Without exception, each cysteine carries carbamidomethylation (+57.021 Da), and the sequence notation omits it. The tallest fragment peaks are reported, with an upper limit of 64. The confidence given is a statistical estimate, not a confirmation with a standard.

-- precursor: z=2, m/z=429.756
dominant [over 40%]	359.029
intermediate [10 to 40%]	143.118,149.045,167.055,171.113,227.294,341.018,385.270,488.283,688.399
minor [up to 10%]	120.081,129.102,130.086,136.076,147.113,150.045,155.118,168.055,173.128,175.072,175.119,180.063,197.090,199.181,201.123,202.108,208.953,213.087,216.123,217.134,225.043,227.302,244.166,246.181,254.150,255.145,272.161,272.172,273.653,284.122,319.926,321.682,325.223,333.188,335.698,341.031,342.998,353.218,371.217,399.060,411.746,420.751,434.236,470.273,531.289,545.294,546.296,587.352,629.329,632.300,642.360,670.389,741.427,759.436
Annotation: -
ID: no confident match
Measured neutral mass: 857.497 Da

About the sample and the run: Sample origin: Homo sapiens. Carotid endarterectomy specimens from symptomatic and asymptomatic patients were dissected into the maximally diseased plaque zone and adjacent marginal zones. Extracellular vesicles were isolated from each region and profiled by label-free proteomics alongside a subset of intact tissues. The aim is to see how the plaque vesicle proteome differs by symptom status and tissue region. Digestion protease: trypsin. MS instrument: Orbitrap Exploris 480 | fragmentation: HCD.